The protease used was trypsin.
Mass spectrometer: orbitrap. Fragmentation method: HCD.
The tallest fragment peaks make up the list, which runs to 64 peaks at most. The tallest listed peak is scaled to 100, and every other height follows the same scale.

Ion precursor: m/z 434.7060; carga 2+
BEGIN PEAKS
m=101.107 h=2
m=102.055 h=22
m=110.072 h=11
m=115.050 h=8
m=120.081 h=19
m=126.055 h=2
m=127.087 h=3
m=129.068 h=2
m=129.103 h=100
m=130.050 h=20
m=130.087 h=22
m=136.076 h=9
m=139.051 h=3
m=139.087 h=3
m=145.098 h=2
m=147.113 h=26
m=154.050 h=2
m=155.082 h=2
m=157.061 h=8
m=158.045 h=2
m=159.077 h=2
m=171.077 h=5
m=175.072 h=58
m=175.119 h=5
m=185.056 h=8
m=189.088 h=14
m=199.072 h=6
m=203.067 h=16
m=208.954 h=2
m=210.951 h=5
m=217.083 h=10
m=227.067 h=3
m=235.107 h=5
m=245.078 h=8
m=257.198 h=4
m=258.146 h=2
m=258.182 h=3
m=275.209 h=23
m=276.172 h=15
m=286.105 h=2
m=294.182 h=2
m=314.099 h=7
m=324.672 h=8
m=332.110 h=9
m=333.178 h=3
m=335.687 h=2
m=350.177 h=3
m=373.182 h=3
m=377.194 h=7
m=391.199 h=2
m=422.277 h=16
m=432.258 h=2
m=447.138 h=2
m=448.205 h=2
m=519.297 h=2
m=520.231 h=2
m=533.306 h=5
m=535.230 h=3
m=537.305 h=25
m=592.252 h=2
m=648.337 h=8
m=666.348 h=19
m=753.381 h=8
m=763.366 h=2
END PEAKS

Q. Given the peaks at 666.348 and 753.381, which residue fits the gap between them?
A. Measured gap 87.033 versus residue mass 87.032: a match to serine (S).

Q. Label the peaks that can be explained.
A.
147.11,y1
275.21,y2
422.28,y3
537.31,y4
666.35,y5
753.38,y6
377.19,y6 2+
203.07,b2
332.11,b3
447.14,b4
129.10,y1-H2O
130.09,y1-NH3
257.20,y2-H2O
258.18,y2-NH3
519.30,y4-H2O
648.34,y5-H2O
324.67,y5-H2O 2+
185.06,b2-H2O
314.10,b3-H2O
175.07,a2
189.09,internal SE-CO
199.07,internal SE-H2O
217.08,internal SE
227.07,internal ED-H2O
245.08,internal ED
276.17,internal FK
391.20,internal DFK
101.11,imm(K)
102.06,imm(E)
120.08,imm(F)

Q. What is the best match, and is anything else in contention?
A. DSEDFKK
Confidence: 99%

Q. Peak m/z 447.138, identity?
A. The signal at m/z 447.138 corresponds to b4, namely the first 4 residues (DSED), charge 1+.

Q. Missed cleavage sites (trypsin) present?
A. 1 left uncut: after K6.